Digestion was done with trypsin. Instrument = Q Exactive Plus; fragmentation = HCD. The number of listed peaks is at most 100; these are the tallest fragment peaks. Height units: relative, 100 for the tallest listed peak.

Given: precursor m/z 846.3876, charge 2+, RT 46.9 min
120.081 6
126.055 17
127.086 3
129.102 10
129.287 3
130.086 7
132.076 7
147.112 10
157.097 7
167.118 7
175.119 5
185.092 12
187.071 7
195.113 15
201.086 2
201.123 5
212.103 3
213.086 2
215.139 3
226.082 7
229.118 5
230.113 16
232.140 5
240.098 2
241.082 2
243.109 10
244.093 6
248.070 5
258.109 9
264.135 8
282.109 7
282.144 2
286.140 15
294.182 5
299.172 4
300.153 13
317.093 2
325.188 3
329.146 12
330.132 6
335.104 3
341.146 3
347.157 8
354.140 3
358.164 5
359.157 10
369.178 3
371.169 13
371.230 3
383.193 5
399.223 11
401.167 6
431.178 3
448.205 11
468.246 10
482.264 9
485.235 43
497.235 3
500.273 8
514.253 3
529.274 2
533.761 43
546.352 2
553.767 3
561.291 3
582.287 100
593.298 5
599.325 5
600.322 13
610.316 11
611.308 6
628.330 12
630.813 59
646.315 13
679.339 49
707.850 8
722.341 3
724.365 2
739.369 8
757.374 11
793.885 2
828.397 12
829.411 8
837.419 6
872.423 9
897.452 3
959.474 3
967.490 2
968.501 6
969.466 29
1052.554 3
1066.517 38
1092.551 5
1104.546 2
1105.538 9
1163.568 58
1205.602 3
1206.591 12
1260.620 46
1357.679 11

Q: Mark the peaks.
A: [(157.097, "internal-SP-CO"), (167.118, "internal-PP-CO"), (175.119, "y1+"), (185.092, "internal-SP"), (187.071, "internal-EG"), (195.113, "internal-PP"), (232.140, "y2+"), (248.070, "b2+"), (264.135, "internal-SPP-H2O"), (282.144, "internal-SPP"), (286.140, "internal-PTS"), (317.093, "b3-H2O+"), (335.104, "b3+"), (485.235, "y9++"), (533.761, "y10++"), (582.287, "y11++"), (630.813, "y12++"), (646.315, "y6+"), (679.339, "y13++"), (969.466, "y9+"), (1066.517, "y10+"), (1163.568, "y11+"), (1260.620, "y12+"), (1357.679, "y13+")]

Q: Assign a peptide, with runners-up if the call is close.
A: SC(cam)SPPPPPPEPTSEGR (confident, 99%)
Probable second peptide in the scan: NQQITHANNTVSSFK, charge 2, m/z 844.92; its peaks: y1+ 147.112, b2+ 243.109, y2+ 294.182, b3+ 371.169, y4+ 468.246, y9+ 967.490, y10+ 1104.546